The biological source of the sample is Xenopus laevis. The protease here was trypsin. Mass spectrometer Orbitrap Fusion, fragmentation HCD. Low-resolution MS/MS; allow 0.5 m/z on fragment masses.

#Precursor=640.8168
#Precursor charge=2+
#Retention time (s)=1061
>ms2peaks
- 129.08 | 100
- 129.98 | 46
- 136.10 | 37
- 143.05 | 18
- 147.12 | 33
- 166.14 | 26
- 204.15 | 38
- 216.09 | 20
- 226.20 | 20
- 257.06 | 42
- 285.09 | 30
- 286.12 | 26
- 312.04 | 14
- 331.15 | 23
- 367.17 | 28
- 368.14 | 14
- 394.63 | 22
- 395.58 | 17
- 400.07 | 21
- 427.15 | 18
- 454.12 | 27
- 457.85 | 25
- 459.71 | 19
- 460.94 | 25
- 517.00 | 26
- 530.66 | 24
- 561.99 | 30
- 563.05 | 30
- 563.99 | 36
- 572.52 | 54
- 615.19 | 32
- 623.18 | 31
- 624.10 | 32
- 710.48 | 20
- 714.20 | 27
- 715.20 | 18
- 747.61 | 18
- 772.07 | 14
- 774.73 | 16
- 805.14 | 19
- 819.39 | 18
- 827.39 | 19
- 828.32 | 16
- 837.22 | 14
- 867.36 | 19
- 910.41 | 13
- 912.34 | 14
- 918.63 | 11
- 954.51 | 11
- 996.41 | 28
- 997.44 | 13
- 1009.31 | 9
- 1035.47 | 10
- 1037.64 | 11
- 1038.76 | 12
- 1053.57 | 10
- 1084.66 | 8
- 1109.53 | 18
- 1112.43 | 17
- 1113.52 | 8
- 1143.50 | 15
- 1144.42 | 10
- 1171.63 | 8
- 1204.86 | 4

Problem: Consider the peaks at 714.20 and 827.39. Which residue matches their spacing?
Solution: They sit 113.19 apart, and that matches leucine or isoleucine (L/I) (residue mass 113.08).

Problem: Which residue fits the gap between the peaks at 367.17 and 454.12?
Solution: The distance between the peaks is 86.95, which fits the residue mass of serine (S), 87.03.

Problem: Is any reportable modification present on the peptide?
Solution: No, none to report.

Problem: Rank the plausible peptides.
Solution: HFDSQVISYGK
Confidence: 99%

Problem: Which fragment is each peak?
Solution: 129.08 y(1)-H2O; 136.10 Y immonium; 147.12 y(1); 204.15 y(2); 257.06 a(2); 285.09 b(2); 367.17 y(3); 400.07 b(3); 454.12 y(4); 457.85 b(8)^2; 572.52 y(10)^2; 615.19 b(5); 714.20 b(6); 827.39 b(7); 996.41 y(9); 997.44 y(9)+i; 1143.50 y(10); 1144.42 y(10)+i

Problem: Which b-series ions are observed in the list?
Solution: b2, b3, b5, b6, b7 and b8.

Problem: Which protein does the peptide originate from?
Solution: Phosphatidylinositol-3-phosphatase SAC1 (sacm1l, Q6GM29), residues 290 to 300 (other genes whose proteins hold it: 1).